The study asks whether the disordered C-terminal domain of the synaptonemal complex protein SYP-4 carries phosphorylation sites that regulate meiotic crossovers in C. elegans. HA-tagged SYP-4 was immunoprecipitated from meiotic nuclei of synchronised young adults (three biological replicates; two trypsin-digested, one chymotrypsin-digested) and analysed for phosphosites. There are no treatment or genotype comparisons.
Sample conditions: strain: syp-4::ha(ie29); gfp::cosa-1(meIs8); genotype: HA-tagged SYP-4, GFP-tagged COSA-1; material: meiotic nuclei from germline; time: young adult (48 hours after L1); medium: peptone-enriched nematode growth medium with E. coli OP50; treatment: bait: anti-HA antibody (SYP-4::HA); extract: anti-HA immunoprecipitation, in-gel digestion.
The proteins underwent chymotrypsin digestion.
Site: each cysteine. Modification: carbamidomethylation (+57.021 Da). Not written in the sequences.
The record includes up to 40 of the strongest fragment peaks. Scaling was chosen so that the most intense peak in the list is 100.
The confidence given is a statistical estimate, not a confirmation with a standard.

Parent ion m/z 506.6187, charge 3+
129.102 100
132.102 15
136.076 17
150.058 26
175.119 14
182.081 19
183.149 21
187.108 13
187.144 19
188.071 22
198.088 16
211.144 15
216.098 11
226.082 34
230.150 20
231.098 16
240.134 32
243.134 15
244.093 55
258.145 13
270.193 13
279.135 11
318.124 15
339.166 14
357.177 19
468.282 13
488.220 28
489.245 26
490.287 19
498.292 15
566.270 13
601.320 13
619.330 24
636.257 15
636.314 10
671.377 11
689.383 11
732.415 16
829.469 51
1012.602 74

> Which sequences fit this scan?
KTKTETPLEKTEL, very high, 99%

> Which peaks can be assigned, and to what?
132.102: y1, 230.150: b2, 243.134: y2-H2O, 468.282: int PLEK, 490.287: y4, 601.320: y5-H2O, 619.330: y5, 671.377: b6-H2O, 689.383: b6, 732.415: y6, 829.469: y7

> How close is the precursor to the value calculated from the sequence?
The calculated m/z equals 506.6189; accordingly, the error equals -0.4 ppm.

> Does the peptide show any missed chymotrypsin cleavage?
1; cleavage was missed after L8.

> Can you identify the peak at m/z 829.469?
Identity of m/z 829.469: y7 - the last 7 residues (PLEKTEL), charge 1+.

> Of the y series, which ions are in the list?
y1, y4, y5, y6 and y7.